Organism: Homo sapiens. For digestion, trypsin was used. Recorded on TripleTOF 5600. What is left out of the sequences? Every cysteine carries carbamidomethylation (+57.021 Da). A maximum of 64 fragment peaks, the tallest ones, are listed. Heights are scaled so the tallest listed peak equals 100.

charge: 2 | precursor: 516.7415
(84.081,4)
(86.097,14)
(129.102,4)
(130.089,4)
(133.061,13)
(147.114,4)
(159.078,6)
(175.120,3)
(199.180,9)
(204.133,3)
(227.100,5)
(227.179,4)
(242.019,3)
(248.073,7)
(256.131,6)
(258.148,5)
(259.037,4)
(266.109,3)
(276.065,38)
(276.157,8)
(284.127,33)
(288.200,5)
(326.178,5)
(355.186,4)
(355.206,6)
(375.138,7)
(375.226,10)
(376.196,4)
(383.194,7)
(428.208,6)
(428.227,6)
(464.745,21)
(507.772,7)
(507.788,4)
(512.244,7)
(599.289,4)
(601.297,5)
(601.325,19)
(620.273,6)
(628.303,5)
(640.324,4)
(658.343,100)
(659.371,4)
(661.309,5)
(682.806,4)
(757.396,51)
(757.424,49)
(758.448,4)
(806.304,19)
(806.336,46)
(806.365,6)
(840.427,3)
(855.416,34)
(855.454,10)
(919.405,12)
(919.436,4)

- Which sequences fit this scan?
  DCVGPEVEK
Probability correct: 90%

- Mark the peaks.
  {"y6+": 658.343, "y7+": 757.396, "b2+": 276.065, "int. GPE": 284.127, "y5+": 601.325, "y3+": 375.226, "y2+": 276.157, "int. VGPE": 383.194, "a2+": 248.073, "b3+": 375.138, "y2-H2O+": 258.148, "y1+": 147.114, "y6-H2O+": 640.324, "immonium K-NH3": 84.081, "y1-H2O+": 129.102}

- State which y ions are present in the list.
  y1, y2, y3, y5, y6 and y7.

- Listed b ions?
  b2 and b3.

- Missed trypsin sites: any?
  No, none.